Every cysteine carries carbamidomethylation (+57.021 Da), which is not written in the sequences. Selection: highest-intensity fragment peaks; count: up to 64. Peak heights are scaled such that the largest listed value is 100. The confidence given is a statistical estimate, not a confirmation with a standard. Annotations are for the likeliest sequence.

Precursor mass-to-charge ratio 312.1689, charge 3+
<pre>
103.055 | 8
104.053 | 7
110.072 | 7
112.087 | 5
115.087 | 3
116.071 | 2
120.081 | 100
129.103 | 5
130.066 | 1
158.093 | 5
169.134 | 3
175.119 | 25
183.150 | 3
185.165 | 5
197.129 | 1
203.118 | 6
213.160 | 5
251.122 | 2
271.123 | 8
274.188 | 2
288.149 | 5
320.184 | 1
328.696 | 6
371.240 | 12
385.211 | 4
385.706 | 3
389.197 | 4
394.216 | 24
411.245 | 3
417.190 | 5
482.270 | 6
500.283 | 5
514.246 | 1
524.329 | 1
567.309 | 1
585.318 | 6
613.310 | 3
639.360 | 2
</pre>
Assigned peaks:
m/z 175.119: y1
m/z 274.188: y2
m/z 371.240: y3
m/z 500.283: y4
m/z 328.696: y5++
m/z 394.216: y6++
m/z 158.093: y1-NH3
m/z 482.270: y4-H2O
m/z 639.360: y5-NH3
m/z 320.184: y5-NH3++
m/z 385.211: y6-H2O++
m/z 385.706: y6-NH3++
m/z 251.122: a2
m/z 169.134: int. PV-CO
m/z 197.129: int. PV
m/z 288.149: int. MR
m/z 417.190: int. MRE
m/z 514.246: int. MREP
m/z 104.053: M immonium
m/z 112.087: R-NH3 immonium
m/z 120.081: F immonium
Ranking: {"FMREPVR": "99%"}
Precursor error: -0.6 ppm; Share of listed intensity explained: 76%; Cleavages seen: 6 of 6; Protein match: ATP-dependent RNA helicase eIF4A (tif-1, Q7RV88); Observed mass: 933.485 Da

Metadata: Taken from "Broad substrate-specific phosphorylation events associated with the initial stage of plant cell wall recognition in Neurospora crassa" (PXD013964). Derived from Neurospora crassa. Conditions of this sample: strain: FGSC 2489; genotype: wild type; medium: Vogel's salts, pre-grown on 2% sucrose; treatment: D-galacturonic acid + L-rhamnose; dose: 1 mM each; time: 2 minute. Enzyme: trypsin. Instrument = Q Exactive.